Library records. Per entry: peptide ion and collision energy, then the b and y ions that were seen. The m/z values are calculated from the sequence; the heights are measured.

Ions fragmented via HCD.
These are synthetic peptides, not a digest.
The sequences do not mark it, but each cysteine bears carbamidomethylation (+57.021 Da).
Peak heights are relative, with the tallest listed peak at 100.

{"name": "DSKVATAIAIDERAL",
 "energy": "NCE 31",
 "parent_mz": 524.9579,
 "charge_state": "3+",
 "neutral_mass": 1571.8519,
 "msms": [[132.102, 5, "y1"], [331.161, 2, "b3"], [337.179, 4, "b7^2"], [358.701, 9, "y6^2"], [359.240, 6, "y3"], [393.721, 6, "b8^2"], [394.219, 3, "y7^2"], [429.240, 2, "b9^2"], [430.230, 4, "b4"], [488.283, 47, "y4"], [501.267, 6, "b5"], [602.314, 6, "b6"], [603.310, 100, "y5"], [673.352, 57, "b7"], [716.394, 51, "y6"], [721.386, 1, "b14^2"], [786.436, 18, "b8"], [787.431, 57, "y7"], [857.473, 13, "b9"], [900.515, 3, "y8"]]}

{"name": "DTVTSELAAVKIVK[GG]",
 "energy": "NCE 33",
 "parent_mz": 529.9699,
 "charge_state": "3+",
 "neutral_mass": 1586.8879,
 "msms": [[217.082, 100, "b2"], [261.156, 65, "y1"], [316.150, 9, "b3"], [360.224, 36, "y2"], [417.198, 20, "b4"], [421.777, 2, "y7^2"], [473.308, 18, "y3"], [478.319, 4, "y8^2"], [542.840, 2, "y9^2"], [601.403, 39, "y4"], [633.273, 3, "b6"], [636.880, 4, "y11^2"], [686.414, 2, "y12^2"], [700.472, 39, "y5"], [746.357, 2, "b7"], [771.509, 67, "y6"], [842.546, 81, "y7"], [888.431, 1, "b9"], [955.630, 28, "y8"], [1084.672, 7, "y9"], [1171.704, 6, "y10"]]}

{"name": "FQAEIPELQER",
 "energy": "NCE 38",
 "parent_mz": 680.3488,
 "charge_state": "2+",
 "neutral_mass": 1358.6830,
 "msms": [[175.119, 18, "y1"], [276.134, 49, "b2"], [304.162, 4, "y2"], [347.171, 18, "b3"], [386.203, 3, "y6^2"], [432.220, 4, "y3"], [476.214, 7, "b4"], [545.304, 18, "y4"], [674.347, 4, "y5"], [771.400, 100, "y6"], [884.484, 24, "y7"], [1013.526, 17, "y8"], [1084.563, 53, "y9"]]}

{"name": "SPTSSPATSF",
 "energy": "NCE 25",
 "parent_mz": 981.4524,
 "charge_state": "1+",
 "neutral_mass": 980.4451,
 "msms": [[185.092, 2, "b2"], [286.140, 3, "b3"], [354.166, 5, "y3"], [373.172, 3, "b4"], [460.204, 15, "b5"], [522.256, 100, "y5"], [609.288, 18, "y6"], [628.294, 16, "b7"], [696.320, 4, "y7"], [729.341, 23, "b8"], [816.373, 14, "b9"], [894.420, 2, "y9"]]}

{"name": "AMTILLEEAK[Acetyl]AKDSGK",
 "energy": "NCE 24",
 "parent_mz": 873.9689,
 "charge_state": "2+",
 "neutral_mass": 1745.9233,
 "msms": [[204.134, 9, "y2"], [291.166, 47, "y3"], [304.133, 25, "b3"], [406.193, 35, "y4"], [417.217, 34, "b4"], [530.301, 39, "b5"], [534.288, 28, "y5"], [605.325, 30, "y6"], [643.385, 11, "b6"], [665.864, 27, "y12^2"], [772.427, 8, "b7"], [772.930, 39, "y14^2"], [775.431, 14, "y7"], [846.468, 46, "y8"], [975.511, 56, "y9"], [1104.553, 100, "y10"], [1213.650, 9, "b11"], [1217.637, 79, "y11"], [1330.721, 50, "y12"], [1456.772, 43, "b13"]]}

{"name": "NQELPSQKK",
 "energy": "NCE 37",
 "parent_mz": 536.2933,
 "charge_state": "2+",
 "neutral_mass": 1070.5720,
 "msms": [[147.113, 11, "y1"], [243.109, 50, "b2"], [275.208, 14, "y2"], [294.179, 8, "y5^2"], [350.721, 1, "y6^2"], [372.151, 35, "b3"], [403.266, 5, "y3"], [479.272, 1, "y8^2"], [485.235, 3, "b4"], [490.298, 12, "y4"], [587.351, 100, "y5"], [700.435, 31, "y6"], [829.478, 27, "y7"]]}

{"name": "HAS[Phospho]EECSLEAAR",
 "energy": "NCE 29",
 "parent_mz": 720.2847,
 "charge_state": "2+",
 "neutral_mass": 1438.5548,
 "msms": [[175.119, 13, "y1"], [209.103, 100, "b2"], [317.193, 16, "y3"], [376.102, 6, "b3"], [446.236, 9, "y4"], [505.144, 4, "b4"], [634.187, 10, "b5"], [646.352, 9, "y6"], [806.383, 24, "y7"], [935.425, 20, "y8"], [1064.468, 34, "y9"], [1123.376, 5, "b9"], [1231.466, 35, "y10"], [1302.503, 6, "y11"]]}

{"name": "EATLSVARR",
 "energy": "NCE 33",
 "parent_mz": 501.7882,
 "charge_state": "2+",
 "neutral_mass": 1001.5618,
 "msms": [[175.119, 100, "y1"], [201.087, 27, "b2"], [302.135, 25, "b3"], [351.224, 15, "y6^2"], [401.748, 38, "y7^2"], [402.257, 10, "y3"], [437.267, 62, "y8^2"], [588.358, 27, "y5"], [701.442, 15, "y6"], [802.489, 15, "y7"], [828.457, 22, "b8"]]}

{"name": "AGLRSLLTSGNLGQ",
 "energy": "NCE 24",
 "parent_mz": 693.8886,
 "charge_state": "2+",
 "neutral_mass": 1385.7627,
 "msms": [[129.066, 2, "b2"], [147.076, 72, "y1"], [204.098, 100, "y2"], [317.182, 32, "y3"], [398.251, 11, "b4"], [431.225, 6, "y4"], [478.780, 3, "b10^2"], [485.283, 3, "b5"], [488.246, 15, "y5"], [535.801, 63, "b11^2"], [575.278, 23, "y6"], [592.343, 88, "b12^2"], [598.367, 33, "b6"], [620.854, 37, "b13^2"], [629.859, 7, "y12^2"], [676.326, 42, "y7"], [711.451, 70, "b7"], [789.410, 14, "y8"], [812.499, 40, "b8"], [899.531, 20, "b9"], [956.552, 14, "b10"], [989.526, 3, "y10"], [1070.595, 60, "b11"], [1145.627, 2, "y11"], [1183.679, 94, "b12"], [1240.701, 61, "b13"]]}

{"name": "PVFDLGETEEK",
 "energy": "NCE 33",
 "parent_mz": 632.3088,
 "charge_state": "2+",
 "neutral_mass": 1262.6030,
 "msms": [[147.113, 15, "y1"], [197.128, 93, "b2"], [276.155, 19, "y2"], [344.197, 9, "b3"], [405.198, 10, "y3"], [459.224, 31, "b4"], [506.246, 34, "y4"], [534.248, 2, "y9^2"], [572.308, 4, "b5"], [629.329, 2, "b6"], [635.288, 8, "y5"], [692.310, 43, "y6"], [758.372, 3, "b7"], [805.394, 41, "y7"], [859.420, 1, "b8"], [920.421, 35, "y8"], [988.462, 2, "b9"], [1067.489, 100, "y9"], [1166.558, 22, "y10"]]}

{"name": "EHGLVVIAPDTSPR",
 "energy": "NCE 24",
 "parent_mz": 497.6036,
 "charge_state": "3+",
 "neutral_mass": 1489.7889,
 "msms": [[318.179, 2, "b6^2"], [336.669, 100, "y6^2"], [359.204, 2, "y3"], [372.188, 19, "y7^2"], [374.721, 13, "b7^2"], [410.240, 6, "b8^2"], [437.214, 2, "b4"], [460.251, 10, "y4"], [536.283, 8, "b5"], [575.278, 9, "y5"], [635.351, 38, "b6"], [672.331, 74, "y6"], [743.368, 12, "y7"], [748.435, 27, "b7"], [819.472, 19, "b8"], [856.452, 2, "y8"]]}

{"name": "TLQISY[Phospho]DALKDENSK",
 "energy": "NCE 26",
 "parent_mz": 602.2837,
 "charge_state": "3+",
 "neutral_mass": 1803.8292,
 "msms": [[147.113, 3, "y1"], [215.139, 36, "b2"], [343.198, 18, "b3"], [452.740, 2, "y8^2"], [477.230, 5, "y4"], [592.257, 3, "y5"], [631.769, 11, "y10^2"], [675.285, 87, "y11^2"], [720.352, 6, "y6"], [731.827, 100, "y12^2"], [795.856, 76, "y13^2"], [833.436, 2, "y7"], [852.398, 3, "y14^2"], [904.473, 2, "y8"], [1019.500, 2, "y9"]]}

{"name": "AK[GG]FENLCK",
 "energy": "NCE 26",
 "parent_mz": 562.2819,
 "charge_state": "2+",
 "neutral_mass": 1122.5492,
 "msms": [[147.113, 9, "y1"], [307.143, 16, "y2"], [314.182, 21, "b2"], [420.228, 5, "y3"], [461.251, 7, "b3"], [526.763, 23, "y7^2"], [534.270, 20, "y4"], [590.293, 3, "b4"], [663.313, 17, "y5"], [704.336, 2, "b5"], [810.381, 100, "y6"], [817.420, 7, "b6"], [977.451, 5, "b7"]]}